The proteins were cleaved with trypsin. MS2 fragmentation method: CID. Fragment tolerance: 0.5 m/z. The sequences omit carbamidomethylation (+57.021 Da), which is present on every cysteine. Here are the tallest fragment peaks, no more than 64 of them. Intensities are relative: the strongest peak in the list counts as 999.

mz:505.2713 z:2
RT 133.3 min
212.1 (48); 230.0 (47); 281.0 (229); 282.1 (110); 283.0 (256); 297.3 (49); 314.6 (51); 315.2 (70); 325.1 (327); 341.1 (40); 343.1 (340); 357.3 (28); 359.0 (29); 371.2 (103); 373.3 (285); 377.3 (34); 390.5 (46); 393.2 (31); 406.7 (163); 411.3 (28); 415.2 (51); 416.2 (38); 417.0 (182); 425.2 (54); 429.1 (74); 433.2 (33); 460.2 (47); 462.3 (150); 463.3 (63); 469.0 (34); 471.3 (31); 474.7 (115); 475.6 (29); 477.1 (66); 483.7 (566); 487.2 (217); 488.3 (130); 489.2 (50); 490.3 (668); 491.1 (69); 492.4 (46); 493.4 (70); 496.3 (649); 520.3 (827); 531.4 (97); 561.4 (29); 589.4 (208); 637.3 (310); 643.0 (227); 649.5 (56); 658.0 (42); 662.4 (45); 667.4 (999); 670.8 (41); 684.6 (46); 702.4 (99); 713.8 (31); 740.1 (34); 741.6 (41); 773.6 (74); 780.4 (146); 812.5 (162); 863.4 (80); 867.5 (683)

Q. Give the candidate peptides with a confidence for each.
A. [Carbamyl]-VSLFFPEK
Probability: 0.90

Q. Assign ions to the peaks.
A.
  212.1 b(2)-H2O
  315.2 a(3)
  325.1 b(3)-H2O
  343.1 b(3)
  373.3 y(3)
  462.3 a(4)
  490.3 b(4)
  491.1 b(4) iso1
  496.3 prec-H2O^2+
  520.3 y(4)
  637.3 b(5)
  667.4 y(5)
  780.4 y(6)
  863.4 b(7)
  867.5 y(7)